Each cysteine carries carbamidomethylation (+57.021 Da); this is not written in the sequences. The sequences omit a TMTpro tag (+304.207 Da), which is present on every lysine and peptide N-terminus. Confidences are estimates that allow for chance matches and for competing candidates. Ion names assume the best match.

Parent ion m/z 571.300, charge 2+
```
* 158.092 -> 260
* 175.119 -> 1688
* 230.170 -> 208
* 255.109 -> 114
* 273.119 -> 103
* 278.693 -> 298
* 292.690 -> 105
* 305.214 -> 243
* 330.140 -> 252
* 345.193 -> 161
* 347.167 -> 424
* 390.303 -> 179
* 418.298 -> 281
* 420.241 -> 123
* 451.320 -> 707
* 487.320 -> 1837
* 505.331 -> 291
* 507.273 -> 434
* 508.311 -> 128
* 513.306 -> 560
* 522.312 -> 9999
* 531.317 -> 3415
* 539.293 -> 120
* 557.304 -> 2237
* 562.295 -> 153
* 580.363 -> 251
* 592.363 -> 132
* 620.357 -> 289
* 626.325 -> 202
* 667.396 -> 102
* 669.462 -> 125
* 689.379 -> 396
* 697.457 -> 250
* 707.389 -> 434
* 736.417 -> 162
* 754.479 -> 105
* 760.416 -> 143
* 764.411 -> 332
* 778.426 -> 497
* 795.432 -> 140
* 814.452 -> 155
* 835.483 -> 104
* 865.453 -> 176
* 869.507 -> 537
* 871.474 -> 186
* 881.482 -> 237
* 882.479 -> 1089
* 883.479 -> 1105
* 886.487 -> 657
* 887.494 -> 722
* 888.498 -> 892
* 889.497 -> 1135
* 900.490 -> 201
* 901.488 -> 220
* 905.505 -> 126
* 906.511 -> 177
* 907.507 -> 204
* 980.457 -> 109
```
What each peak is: precursor-H3PO4 2+ 522.312 | y5 557.304 | b2-H3PO4 487.320 | y1 175.119 | b6-H3PO4 869.507 | y3 347.167 | b1 418.298 | y1-NH3 158.092 | y3-NH3 330.140 | b4-H3PO4 697.457 | tag ion 305.214 | y6-H3PO4 626.325 | a1 390.303 | precursor-H2O 2+ 562.295 | b4 795.432 | y5-H2O 539.293 | b5-H3PO4 754.479 | y2-NH3 273.119
Sequence: LS[Phospho]PLGDR
How sure: 80%
Not ruled out: IS[Phospho]PLGDR (20%)
These differ only by I and L, which have the same mass.
Precursor neutral mass: 1140.585 Da

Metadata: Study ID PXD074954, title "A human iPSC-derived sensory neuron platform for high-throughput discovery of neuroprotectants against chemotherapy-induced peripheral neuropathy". The origin of the sample is Homo sapiens. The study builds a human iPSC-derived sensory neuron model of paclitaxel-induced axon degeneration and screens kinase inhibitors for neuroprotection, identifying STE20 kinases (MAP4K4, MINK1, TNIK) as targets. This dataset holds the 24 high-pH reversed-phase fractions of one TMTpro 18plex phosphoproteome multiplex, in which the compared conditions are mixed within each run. Protease for the digest: trypsin. Precursors were fragmented using HCD; instrument: Orbitrap Ascend.